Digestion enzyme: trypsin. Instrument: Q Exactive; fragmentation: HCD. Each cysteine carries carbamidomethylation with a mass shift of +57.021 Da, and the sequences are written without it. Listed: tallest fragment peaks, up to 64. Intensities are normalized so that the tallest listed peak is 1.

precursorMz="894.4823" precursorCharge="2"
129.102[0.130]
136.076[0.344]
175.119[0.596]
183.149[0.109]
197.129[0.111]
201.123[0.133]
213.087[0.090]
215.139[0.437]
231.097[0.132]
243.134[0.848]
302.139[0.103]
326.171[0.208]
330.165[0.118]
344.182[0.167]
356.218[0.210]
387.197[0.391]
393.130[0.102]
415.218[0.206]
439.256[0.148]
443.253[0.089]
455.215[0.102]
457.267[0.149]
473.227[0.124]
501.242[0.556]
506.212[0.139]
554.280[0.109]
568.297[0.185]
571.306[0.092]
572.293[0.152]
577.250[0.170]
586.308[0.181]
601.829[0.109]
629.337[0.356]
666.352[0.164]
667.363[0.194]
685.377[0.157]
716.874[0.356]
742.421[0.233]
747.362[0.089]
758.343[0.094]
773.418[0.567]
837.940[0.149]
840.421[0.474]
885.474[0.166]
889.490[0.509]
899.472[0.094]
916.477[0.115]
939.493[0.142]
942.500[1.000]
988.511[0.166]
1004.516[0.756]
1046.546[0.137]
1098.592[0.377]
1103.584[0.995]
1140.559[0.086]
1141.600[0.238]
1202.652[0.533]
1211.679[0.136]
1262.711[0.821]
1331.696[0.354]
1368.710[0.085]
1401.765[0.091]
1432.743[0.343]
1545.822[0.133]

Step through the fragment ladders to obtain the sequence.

Precursor: m/z 894.4823; charge: 2+; neutral mass: 1786.950 Da.

y ladder as read from the C-terminus, with water plus a proton (19.018) as the base:
y1 175.119: +156.101 = R
y3 387.197: +212.078 = a gap consistent with D + P
y4 501.242: +114.045 = N
y5 629.337: +128.095 = K
y6 742.421: +113.084 = L/I
y7 889.490: +147.069 = F
y8 1004.516: +115.026 = D
y9 1103.584: +99.068 = V
y10 1202.652: +99.068 = V
y11 1331.696: +129.044 = E
y12 1432.743: +101.047 = T
y13 1545.822: +113.079 = L/I
What is left from the last y ion to MH+: 242.14 = a gap consistent with E + L/I, or K + N

Starting from a proton (1.007), the b series reads from the N-terminus:
b2 243.134: +242.127 = a gap consistent with E + L/I, or K + N
b3 356.218: +113.084 = L/I
b4 457.267: +101.049 = T
b5 586.308: +129.041 = E
b6 685.377: +99.069 = V
b8 899.472: +214.095 = a gap consistent with D + V
b9 1046.546: +147.074 = F
b ion 1401.765: +355.219 = a gap, left open
Gap between the last b ion and the whole peptide (MH+, less water): 368.18 = a gap, left open

These singly charged ions give only part of the sequence: {242.127}LTEVVDFLKN{212.078}R. I and L are not distinguished.

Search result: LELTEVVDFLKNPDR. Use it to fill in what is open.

242.127 = LE (calculated 242.127)
212.078 = PD (calculated 212.080)
Total: 1786.947 Da calculated, 1786.950 Da from the precursor.

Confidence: 99%
What each peak is: 1103.584: y9; 243.134: b2; 1004.516: y8; 175.119: y1; 773.418: y13^2; 501.242: y4; 1202.652: y10; 889.490: y7; 215.139: a2; 387.197: y3; 629.337: y5; 716.874: y12^2; 1331.696: y11; 1432.743: y12; 742.421: y6; 356.218: b3; 326.171: ELT-H2O internal; 667.363: b6-H2O; 568.297: b5-H2O; 586.308: b5; 344.182: ELT internal; 885.474: precursor-H2O^2; 666.352: y11^2; 685.377: b6; 457.267: b4; 837.940: y14^2; 439.256: b4-H2O; 1046.546: b9; 1545.822: y13; 231.097: TE internal; 473.227: ELTE internal; 330.165: TEV internal; 601.829: y10^2; 899.472: b8; 1401.765: b12; 213.087: PD internal; 443.253: LTEV internal